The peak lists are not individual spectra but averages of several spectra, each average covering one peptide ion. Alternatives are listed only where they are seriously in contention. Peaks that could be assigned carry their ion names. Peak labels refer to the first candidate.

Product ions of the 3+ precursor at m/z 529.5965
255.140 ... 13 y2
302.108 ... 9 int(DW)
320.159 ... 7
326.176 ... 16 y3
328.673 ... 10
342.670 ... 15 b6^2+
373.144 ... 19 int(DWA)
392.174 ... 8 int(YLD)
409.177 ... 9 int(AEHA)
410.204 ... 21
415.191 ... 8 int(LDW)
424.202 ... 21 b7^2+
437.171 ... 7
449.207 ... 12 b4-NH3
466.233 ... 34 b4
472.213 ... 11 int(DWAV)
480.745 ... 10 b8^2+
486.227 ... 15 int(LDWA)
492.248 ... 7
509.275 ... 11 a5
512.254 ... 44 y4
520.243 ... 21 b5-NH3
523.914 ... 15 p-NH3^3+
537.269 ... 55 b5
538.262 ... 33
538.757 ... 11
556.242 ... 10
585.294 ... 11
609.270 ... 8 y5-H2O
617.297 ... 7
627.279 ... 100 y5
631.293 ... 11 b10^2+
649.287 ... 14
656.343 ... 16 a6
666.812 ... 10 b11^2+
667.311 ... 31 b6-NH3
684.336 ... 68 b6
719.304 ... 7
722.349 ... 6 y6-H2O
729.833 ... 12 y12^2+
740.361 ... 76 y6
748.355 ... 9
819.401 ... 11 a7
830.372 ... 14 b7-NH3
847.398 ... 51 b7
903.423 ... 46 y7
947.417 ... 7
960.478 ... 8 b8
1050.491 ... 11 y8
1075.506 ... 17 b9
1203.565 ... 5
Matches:
* KAEHAFYLDWAVH [99%]
Mods: none | Elemental formula: C76H103N19O19 | Calculated monoisotopic mass: 1585.7678 Da | Share of listed intensity explained: 84% | Order taken from the database: A2-H4, V12-H13

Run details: The sample comes from Zea mays. The technique used to fragment the peptides was CID.